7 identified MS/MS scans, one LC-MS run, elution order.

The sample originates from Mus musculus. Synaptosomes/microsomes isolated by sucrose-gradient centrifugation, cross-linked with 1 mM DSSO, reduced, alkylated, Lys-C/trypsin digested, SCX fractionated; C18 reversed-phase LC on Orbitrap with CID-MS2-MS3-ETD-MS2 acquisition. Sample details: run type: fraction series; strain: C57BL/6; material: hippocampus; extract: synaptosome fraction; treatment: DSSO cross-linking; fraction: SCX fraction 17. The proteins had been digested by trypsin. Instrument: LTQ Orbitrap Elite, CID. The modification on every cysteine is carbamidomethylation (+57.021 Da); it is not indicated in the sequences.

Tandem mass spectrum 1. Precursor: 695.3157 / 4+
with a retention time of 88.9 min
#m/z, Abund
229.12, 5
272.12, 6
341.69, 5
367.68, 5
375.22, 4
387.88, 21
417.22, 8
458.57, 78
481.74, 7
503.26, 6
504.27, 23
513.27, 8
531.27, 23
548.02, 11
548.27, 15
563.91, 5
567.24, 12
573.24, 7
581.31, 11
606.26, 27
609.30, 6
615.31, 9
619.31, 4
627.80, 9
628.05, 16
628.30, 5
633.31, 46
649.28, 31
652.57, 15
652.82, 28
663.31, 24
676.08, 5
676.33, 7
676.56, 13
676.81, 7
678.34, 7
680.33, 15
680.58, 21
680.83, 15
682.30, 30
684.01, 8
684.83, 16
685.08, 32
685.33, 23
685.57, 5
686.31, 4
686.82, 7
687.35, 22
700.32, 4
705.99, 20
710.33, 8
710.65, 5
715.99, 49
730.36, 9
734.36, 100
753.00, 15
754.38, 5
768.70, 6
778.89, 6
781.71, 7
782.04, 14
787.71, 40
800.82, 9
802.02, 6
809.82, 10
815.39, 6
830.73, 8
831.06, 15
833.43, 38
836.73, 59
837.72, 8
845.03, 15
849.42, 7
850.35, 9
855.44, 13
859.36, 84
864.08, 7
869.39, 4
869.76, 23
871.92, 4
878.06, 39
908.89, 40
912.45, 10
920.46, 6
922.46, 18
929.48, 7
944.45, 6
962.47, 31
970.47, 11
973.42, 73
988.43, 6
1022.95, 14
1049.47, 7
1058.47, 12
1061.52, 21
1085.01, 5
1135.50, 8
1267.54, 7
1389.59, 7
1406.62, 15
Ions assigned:
- y3 +EVK, 375.22
- y4 +E, 504.27
- y5 +E, 633.31
- y6 +T, 734.36
- y6++, 367.68
- y7 +V, 833.43
- y7++, 417.22
- y8 +E, 962.47
- y8++, 481.74
- y9++ +V, 531.27
- y18++, 1058.47
- y18+++, 705.99
- b6, 663.31
- b14++, 809.82
- b15++ +V, 859.36
- b15+++, 573.24
- b16++ +V, 908.89
- b16+++, 606.26
- b17++ +E, 973.42
- b17+++, 649.28
- b18++ +V, 1022.95
- b18+++, 682.30
- b19+++ +T, 715.99
- b21+++ +EE, 802.02
- b22+++ +E, 845.03
- b23+++ +V, 878.06
- y8-H2O, 944.45
- y18-H2O++, 1049.47
- b14-H2O++, 800.82
- b15-H2O++, 850.35
- VE internal, 229.12
Possible identities:
1. HGEEPLPSEEEHCSVVEVTEEEVK	strong
Order not shown by the fragments: H1-L6, P7-S14

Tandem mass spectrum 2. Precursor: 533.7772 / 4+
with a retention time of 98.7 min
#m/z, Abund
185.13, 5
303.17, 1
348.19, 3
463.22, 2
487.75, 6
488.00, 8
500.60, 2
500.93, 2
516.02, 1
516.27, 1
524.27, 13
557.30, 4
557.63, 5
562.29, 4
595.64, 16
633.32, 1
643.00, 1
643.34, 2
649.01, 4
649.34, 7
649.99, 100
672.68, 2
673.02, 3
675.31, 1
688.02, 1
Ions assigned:
- y13+++, 500.60
- y14+++ +A, 524.27
- y15+++ +V, 557.30
- y16+++ +D, 595.64
- y17+++ +Y, 649.99
- y17++++, 487.75
- y18++++ +L, 516.02
- b2 +AL, 185.13
- b3 +Y, 348.19
- b4 +D, 463.22
- b5 +V, 562.29
- b6 +A, 633.32
- y17++++ iso1, 488.00
- y13+++ iso1, 500.93
- y18++++ iso1, 516.27
- y15+++ iso1, 557.63
Possible identities:
1. ALYDVAEAEERFPAAARPR	strong
Order not shown by the fragments: E7-R19

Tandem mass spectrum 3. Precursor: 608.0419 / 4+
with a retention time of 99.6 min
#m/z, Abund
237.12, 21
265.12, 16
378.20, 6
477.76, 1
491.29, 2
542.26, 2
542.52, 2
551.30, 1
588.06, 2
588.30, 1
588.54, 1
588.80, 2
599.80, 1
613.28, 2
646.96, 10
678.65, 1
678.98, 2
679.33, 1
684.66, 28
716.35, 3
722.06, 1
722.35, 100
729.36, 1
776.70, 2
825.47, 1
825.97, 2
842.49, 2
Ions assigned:
- y15+++, 613.28
- y16+++ +T, 646.96
- y17+++ +L, 684.66
- y18+++ +I, 722.35
- y19+++ +Y, 776.70
- b2 +TY, 265.12
- b3 +I, 378.20
- b4 +L, 491.29
- a2, 237.12
Possible identities:
1. TYILTCEHDVLRDDGIM[Oxidation]YAK	strong
Order not shown by the fragments: C6-K20

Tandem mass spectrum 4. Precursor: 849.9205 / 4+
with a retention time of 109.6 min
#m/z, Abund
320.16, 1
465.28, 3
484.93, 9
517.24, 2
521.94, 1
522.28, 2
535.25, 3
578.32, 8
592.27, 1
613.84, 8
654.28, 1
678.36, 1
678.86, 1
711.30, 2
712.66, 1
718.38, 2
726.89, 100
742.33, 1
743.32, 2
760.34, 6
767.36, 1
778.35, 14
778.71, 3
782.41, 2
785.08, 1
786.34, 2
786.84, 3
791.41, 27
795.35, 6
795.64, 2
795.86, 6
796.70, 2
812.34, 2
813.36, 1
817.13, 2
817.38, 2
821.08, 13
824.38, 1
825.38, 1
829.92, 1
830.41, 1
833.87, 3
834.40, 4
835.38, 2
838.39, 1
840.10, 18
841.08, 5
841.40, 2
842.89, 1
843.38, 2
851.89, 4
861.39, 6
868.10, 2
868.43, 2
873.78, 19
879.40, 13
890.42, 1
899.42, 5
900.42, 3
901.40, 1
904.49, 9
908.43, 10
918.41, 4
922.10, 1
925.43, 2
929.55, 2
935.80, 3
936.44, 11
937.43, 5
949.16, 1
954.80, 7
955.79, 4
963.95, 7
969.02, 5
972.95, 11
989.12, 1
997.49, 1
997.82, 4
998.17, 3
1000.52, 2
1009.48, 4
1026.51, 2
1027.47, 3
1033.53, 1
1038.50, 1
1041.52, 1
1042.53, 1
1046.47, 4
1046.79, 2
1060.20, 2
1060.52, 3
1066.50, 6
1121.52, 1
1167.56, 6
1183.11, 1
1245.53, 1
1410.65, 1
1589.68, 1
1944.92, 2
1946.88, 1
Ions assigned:
- y8, 929.55
- y8++, 465.28
- y10++ +PE, 578.32
- y11++ +A, 613.84
- y12++ +E, 678.36
- y13++ +P, 726.89
- y13+++, 484.93
- y14++ +E, 791.41
- y16++ +LL, 904.49
- y17++ +E, 969.02
- y22+++, 821.08
- y23+++ +G, 840.10
- y24+++ +T, 873.78
- y25+++ +W, 935.80
- y26+++ +G, 954.80
- y27+++ +Q, 997.49
- y28+++ +S, 1026.51
- y29+++ +T, 1060.20
- b3 +AFT, 320.16
- b5 +SQ, 535.25
- b6 +G, 592.27
- b7 +W, 778.35
- b8 +T, 879.40
- b9 +G, 936.44
- b12 +PPD, 1245.53
- b15 +SQE, 1589.68
- b18 +LLE, 1944.92
- y13-NH3++, 718.38
- y14-H2O++, 782.41
- b5-H2O, 517.24
- b7-H2O, 760.34
- b8-H2O, 861.39
- b9-H2O, 918.41
- a9, 908.43
- PPDSQE internal, 654.28
- y12++ iso1, 678.86
- y27+++ iso1, 997.82
Possible identities:
1. AFTSQGWTGPPDSQELLEPEAPEPHPVRAPR	very strong
Order not shown by the fragments: A1-F2, P10-D12, S13-Q14, P22-E23, P24-R31

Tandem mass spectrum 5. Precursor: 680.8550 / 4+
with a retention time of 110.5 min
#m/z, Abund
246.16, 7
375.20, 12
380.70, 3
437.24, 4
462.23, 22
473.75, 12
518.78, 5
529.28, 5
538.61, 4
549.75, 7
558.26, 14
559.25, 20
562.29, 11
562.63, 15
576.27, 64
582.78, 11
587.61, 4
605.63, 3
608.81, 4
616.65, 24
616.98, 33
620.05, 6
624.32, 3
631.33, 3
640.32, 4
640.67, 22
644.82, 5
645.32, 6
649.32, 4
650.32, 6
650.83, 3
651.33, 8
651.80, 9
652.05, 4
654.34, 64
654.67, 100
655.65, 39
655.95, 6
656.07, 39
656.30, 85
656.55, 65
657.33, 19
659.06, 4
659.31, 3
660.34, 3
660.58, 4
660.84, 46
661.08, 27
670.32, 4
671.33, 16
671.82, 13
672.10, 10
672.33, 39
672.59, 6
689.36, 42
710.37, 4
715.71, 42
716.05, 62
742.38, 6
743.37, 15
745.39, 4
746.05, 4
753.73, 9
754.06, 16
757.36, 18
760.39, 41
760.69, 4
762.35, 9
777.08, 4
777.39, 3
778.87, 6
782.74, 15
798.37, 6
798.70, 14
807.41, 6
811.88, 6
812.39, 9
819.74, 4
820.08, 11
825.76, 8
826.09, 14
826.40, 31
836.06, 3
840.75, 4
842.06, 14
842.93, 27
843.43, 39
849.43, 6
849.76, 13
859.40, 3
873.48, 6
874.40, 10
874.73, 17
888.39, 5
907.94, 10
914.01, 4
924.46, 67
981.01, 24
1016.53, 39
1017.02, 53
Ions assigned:
- y2 +AR, 246.16
- y3 +E, 375.20
- y4 +S, 462.23
- y5 +N, 576.27
- y6 +L, 689.36
- y7 +A, 760.39
- y7++, 380.70
- y8 +L, 873.48
- y8++, 437.24
- y9++ +Y, 518.78
- b15++, 807.41
- b15+++, 538.61
- b16++ +A, 842.93
- b16+++, 562.29
- b17++ +Y, 924.46
- b17+++, 616.65
- b18++ +L, 981.01
- b18+++, 654.34
- b19++ +A, 1016.53
- b20+++ +L, 715.71
- b21+++ +N, 753.73
- b22+++ +S, 782.74
- b23+++ +E, 825.76
- b24+++ +A, 849.43
- y5-H2O, 558.26
- y5-NH3, 559.25
- y6-NH3, 672.33
- y7-H2O, 742.38
- y7-NH3, 743.37
- b16+++ iso1, 562.63
- b17+++ iso1, 616.98
- b18+++ iso1, 654.67
- b20+++ iso1, 716.05
- b21+++ iso1, 754.06
- b23+++ iso1, 826.09
- b16++ iso1, 843.43
- b24+++ iso1, 849.76
- b19++ iso1, 1017.02
Possible identities:
1. AFLHPAVPPHSAQPYAYLALNSEAR	strong
Order not shown by the fragments: A1-Y15

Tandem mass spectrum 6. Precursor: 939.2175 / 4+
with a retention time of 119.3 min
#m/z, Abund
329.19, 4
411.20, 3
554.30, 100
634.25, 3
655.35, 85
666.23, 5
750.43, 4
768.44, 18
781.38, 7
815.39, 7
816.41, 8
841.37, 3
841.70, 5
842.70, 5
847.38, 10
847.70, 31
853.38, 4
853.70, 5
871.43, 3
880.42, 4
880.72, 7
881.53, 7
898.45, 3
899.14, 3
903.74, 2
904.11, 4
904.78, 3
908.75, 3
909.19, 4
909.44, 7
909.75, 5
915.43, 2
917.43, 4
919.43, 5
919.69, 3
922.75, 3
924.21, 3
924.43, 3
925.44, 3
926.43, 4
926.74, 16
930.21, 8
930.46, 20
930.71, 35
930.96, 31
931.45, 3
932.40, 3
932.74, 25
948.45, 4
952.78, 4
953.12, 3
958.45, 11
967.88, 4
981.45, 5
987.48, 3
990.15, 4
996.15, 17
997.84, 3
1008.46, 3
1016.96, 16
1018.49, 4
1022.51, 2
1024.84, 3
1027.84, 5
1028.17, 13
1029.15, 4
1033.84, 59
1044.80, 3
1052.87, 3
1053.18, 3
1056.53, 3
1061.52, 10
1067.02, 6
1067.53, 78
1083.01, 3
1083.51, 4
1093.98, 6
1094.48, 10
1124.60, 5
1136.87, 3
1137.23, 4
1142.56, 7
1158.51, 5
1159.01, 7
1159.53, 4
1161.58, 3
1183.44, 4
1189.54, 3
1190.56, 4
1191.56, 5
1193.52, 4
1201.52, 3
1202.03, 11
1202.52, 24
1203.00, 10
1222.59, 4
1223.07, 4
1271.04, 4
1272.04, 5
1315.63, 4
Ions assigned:
- y3 +GPR, 329.19
- y5 +PQ, 554.30
- y6 +T, 655.35
- y7 +L, 768.44
- y8 +L, 881.53
- y10 +NE, 1124.60
- b17++, 981.45
- b18++ +A, 1016.96
- b22++, 1222.59
- b22+++, 815.39
- b24++ +SV, 1315.63
- b25+++ +N, 915.43
- b26+++ +E, 958.45
- b27+++ +L, 996.15
- b28+++ +L, 1033.84
- b29+++ +T, 1067.53
- b31+++ +PQ, 1142.56
- b32+++ +G, 1161.58
- y7-H2O, 750.43
- b18-NH3++, 1008.46
- a3, 411.20
Possible identities:
1. QFYHSIQDLSGGSRQQEAPSNLSVNELLTPQGPR	strong
Order not shown by the fragments: Q1-E17, P19-L22, S23-V24, P30-Q31, P33-R34

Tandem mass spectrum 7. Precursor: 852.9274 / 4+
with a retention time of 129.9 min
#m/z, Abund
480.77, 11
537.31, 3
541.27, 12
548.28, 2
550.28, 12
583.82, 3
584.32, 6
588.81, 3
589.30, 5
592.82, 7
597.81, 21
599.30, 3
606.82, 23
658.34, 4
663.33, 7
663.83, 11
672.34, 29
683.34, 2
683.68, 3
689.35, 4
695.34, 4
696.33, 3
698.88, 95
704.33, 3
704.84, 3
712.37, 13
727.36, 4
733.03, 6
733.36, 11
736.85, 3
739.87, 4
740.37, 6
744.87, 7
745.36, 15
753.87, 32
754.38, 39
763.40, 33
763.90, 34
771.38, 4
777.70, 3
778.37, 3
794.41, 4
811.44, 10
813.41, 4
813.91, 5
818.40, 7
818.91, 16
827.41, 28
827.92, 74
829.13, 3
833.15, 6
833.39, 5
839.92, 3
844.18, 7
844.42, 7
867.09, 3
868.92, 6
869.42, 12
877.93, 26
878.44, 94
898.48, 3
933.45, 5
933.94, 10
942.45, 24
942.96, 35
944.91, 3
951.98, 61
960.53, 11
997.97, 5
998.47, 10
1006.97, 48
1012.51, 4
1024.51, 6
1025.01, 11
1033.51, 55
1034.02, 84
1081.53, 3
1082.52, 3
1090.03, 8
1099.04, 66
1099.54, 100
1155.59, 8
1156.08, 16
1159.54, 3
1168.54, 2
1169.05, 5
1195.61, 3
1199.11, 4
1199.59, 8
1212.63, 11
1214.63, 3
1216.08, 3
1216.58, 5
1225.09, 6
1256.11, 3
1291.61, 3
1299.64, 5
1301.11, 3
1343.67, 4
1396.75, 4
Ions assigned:
- y9, 960.53
- y9++, 480.77
- y10++ +L, 537.31
- y13 +PPE, 1396.75
- y13++, 698.88
- y14++ +E, 763.40
- y15++ +E, 827.92
- y16++ +T, 878.44
- y17++ +F, 951.98
- y18++ +Y, 1033.51
- y18+++, 689.35
- y19++ +M, 1099.04
- y19+++, 733.03
- y22++ +NSI, 1256.11
- y23++ +S, 1299.64
- b6, 712.37
- b7 +V, 811.44
- b8 +S, 898.48
- b9 +N, 1012.51
- b10++ +S, 550.28
- b11 +I, 1212.63
- b11++, 606.82
- b12 +M, 1343.67
- b12++, 672.34
- b13++ +Y, 753.87
- b14++ +F, 827.41
- b15++ +T, 877.93
- b16++ +E, 942.45
- b17++ +E, 1006.97
- b20++ +PPE, 1168.54
- b21++ +L, 1225.09
- y11-H2O++, 592.82
- y18-H2O++, 1024.51
- y18-NH3++, 1025.01
- y19-H2O++, 1090.03
- b7-NH3, 794.41
- b10-H2O, 1081.53
- b10-NH3, 1082.52
- b10-H2O++, 541.27
- b11-NH3, 1195.61
- b11-H2O++, 597.81
- b12-H2O++, 663.33
- b12-NH3++, 663.83
- b13-H2O++, 744.87
- b13-NH3++, 745.36
- b14-H2O++, 818.40
- b15-H2O++, 868.92
- b15-NH3++, 869.42
- b16-H2O++, 933.45
- b16-NH3++, 933.94
- b17-H2O++, 997.97
- b17-NH3++, 998.47
- b20-H2O++, 1159.54
- b21-H2O++, 1216.08
- b21-NH3++, 1216.58
- y19+++ iso1, 733.36
- b13++ iso1, 754.38
- y14++ iso1, 763.90
- b16++ iso1, 942.96
- y18++ iso1, 1034.02
- y19++ iso1, 1099.54
- b20++ iso1, 1169.05
Possible identities:
1. QRQEGIVSNSIMYFTEEPPELPANSPHPLK	very strong
Order not shown by the fragments: Q1-I6, P18-E20, P22-K30